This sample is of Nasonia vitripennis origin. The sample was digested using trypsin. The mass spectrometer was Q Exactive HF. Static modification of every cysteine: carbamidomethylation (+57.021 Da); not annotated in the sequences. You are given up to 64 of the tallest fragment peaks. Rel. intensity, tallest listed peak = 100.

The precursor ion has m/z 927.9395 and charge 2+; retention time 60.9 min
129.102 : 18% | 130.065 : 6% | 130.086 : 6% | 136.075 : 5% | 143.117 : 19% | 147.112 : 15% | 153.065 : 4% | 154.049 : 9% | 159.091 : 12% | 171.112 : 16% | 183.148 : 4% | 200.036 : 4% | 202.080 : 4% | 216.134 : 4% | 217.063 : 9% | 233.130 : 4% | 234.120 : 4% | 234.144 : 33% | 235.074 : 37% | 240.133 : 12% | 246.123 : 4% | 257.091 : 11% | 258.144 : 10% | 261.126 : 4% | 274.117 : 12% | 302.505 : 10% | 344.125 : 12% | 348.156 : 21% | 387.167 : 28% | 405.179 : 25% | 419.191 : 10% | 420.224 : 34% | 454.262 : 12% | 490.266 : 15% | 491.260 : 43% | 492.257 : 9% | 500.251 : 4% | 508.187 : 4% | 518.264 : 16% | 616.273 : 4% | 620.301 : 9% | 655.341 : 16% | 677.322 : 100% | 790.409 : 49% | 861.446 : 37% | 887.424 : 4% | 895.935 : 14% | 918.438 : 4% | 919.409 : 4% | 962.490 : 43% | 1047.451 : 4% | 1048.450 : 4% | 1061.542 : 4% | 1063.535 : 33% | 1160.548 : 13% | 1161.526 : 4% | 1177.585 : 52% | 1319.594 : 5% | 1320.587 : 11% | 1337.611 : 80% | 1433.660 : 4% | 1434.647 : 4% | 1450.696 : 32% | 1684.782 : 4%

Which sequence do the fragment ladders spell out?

Precursor m/z 927.9395, charge 2+, neutral mass 1853.864 Da.

y series read C-terminus first; origin at water plus a proton (19.018):
y1 147.112: +128.094 = K
y2 234.144: +87.032 = S
y3 420.224: +186.080 = W
y4 491.260: +71.036 = A
y5 620.301: +129.041 = E
y6 677.322: +57.021 = G
y7 790.409: +113.087 = L/I
y8 861.446: +71.037 = A
y9 962.490: +101.044 = T
y10 1063.535: +101.045 = T
y11 1177.585: +114.050 = N
y12 1337.611: +160.026 = C(+57.02)
y13 1450.696: +113.085 = L/I
MH+ minus the last y ion: 404.18 = an unread stretch

Start at 1.007 (a proton) and follow the b series from the N-terminus:
b2 171.112: +170.105 = a gap that fits A + V, or G + L/I (order open)
b3 258.144: +87.032 = S
b4 405.179: +147.035 = M(+15.99)
b5 518.264: +113.085 = L/I

From these steps alone: <gap 170.105>SM[Oxidation]LCNTTALGEAWSK. Read L as L or I.

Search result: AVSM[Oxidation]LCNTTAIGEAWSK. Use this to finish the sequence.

AV weighs 170.106, for the gap of 170.105.
Total: 1853.865 Da calculated, 1853.864 Da from the precursor.

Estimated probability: 99%
Peak assignments: y6 677.322; y12 1337.611; y11 1177.585; y7 790.409; y9 962.490; y4 491.260; internal-SM[Oxidation] 235.074; y8 861.446; y3 420.224; y2 234.144; y10 1063.535; y13 1450.696; b4-H2O 387.167; b4 405.179; internal-SM[Oxidation]L 348.156; a2 143.117; y1-H2O 129.102; b2 171.112; b5 518.264; a5 490.266; y1 147.112; precursor-CH4SO 2+ 895.935; b11-H2O 1160.548; Imm-W 159.091; internal-WS 274.117; b5-CH4SO 454.262; b3-H2O 240.133; y12-NH3 1320.587; b3 258.144; internal-SM[Oxidation]-H2O 217.063; y5 620.301; y1-NH3 130.086; y12-H2O 1319.594; y2-H2O 216.134; internal-WS-CO 246.123; internal-M[Oxidation]L 261.126; internal-SM[Oxidation]LC 508.187; b10-NH3 1048.450; b10-H2O 1047.451; b5-H2O 500.251; b11-NH3 1161.526; y13-NH3 1433.660; internal-M[Oxidation]L-CO 233.130